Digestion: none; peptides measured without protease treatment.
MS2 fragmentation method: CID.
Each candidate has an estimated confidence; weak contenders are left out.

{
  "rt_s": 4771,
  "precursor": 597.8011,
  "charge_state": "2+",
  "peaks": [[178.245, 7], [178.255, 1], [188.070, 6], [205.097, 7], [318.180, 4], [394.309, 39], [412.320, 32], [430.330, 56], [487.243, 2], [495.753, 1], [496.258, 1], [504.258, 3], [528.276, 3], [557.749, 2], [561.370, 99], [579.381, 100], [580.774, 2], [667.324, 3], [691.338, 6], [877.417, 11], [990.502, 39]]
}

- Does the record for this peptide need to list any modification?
  No, there is none to report.

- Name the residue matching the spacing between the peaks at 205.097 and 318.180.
  Subtraction gives 113.083, which matches the residue mass of leucine or isoleucine (L/I) (113.084).

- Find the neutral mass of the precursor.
  Mass (neutral) 1193.588 Da, computed as (m/z − 1.00728) × 2.

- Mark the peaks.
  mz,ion
205.097,y(1)
318.180,y(2)
487.243,b(8)-NH3 2+
495.753,b(8) 2+
496.258,b(8) 2+ 13C
504.258,y(3)
528.276,b(5)
667.324,y(4)
691.338,b(6)
877.417,b(7)
990.502,b(8)

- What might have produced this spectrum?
  * KVDNAYWLW: firm